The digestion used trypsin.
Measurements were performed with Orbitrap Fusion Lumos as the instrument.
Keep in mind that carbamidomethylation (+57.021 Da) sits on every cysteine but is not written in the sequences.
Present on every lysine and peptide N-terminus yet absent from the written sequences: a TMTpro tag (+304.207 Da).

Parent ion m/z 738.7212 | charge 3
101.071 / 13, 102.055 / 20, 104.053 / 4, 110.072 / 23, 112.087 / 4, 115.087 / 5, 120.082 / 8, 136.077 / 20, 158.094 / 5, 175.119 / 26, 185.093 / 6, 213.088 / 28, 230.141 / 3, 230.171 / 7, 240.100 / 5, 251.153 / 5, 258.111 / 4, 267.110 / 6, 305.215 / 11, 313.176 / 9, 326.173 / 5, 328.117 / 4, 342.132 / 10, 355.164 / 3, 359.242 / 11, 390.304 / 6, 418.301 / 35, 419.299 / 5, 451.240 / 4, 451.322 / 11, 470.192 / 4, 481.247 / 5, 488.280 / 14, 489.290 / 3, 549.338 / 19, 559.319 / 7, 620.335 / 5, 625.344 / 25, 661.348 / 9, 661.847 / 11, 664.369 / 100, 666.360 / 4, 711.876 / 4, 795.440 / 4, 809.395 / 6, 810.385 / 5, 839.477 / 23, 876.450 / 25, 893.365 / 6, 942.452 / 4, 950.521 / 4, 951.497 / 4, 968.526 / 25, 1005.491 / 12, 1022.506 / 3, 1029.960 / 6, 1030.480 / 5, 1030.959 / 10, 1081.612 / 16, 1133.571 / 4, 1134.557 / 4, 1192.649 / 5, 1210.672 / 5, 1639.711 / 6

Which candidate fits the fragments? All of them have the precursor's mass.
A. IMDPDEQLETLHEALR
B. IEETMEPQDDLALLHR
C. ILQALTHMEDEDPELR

A fits best.

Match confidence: 0.99
Ion assignments: 101.071 Imm-Q, 102.055 Imm-E, 104.053 Imm-M, 110.072 Imm-H, 112.087 Imm-R-NH3, 158.094 y1-NH3, 175.119 y1, 185.093 internal-DP-CO, 213.088 internal-DP, 240.100 internal-EQ-H2O, 251.153 internal-LH, 258.111 internal-EQ, 267.110 internal-HE, 305.215 cleaved tag, 313.176 y5²⁺, 328.117 internal-DPD, 342.132 internal-PDE, 359.242 y3, 390.304 a1, 418.301 b1, 470.192 internal-PDEQ, 488.280 y4, 549.338 b2, 625.344 y5, 661.348 y11-NH3²⁺, 661.847 y11-NH3²⁺ isotope, 664.369 b3, 839.477 y7, 876.450 b5, 951.497 y8-NH3, 968.526 y8, 1005.491 b6, 1081.612 y9, 1192.649 y10-NH3